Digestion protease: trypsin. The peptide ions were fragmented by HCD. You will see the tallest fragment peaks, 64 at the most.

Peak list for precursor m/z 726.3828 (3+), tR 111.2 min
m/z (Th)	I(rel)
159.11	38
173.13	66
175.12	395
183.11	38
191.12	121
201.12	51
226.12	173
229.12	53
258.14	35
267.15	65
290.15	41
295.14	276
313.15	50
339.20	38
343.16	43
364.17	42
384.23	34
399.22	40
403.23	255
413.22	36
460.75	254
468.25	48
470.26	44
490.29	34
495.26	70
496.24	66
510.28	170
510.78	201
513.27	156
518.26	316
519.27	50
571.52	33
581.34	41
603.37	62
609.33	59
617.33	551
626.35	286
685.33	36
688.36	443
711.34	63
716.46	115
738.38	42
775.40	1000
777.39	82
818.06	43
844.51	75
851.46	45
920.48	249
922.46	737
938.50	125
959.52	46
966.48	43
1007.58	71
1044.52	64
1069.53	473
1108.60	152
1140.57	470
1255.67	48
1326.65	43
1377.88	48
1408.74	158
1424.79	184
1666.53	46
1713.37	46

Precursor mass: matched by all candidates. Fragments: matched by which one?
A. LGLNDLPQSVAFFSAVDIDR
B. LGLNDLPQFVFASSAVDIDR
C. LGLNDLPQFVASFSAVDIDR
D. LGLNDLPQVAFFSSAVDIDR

Option A, LGLNDLPQSVAFFSAVDIDR.

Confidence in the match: confident
Peak labels: y(1) = 175.12; internal DL-CO = 201.12; internal PQ = 226.12; internal DL = 229.12; internal SVA = 258.14; internal FF-CO = 267.15; y(2) = 290.15; internal FF = 295.14; internal PQS = 313.15; internal LPQ = 339.20; internal LND = 343.16; internal AVDI = 399.22; y(3) = 403.23; b(5)-H2O = 495.26; b(5)-NH3 = 496.24; b(5) = 513.27; y(4) = 518.26; b(6)-NH3 = 609.33; y(5) = 617.33; b(6) = 626.35; y(6) = 688.36; y(7) = 775.40; b(8) = 851.46; b(9)-H2O = 920.48; y(8) = 922.46; b(9) = 938.50; y(9) = 1069.53; b(11) = 1108.60; y(10) = 1140.57; b(12) = 1255.67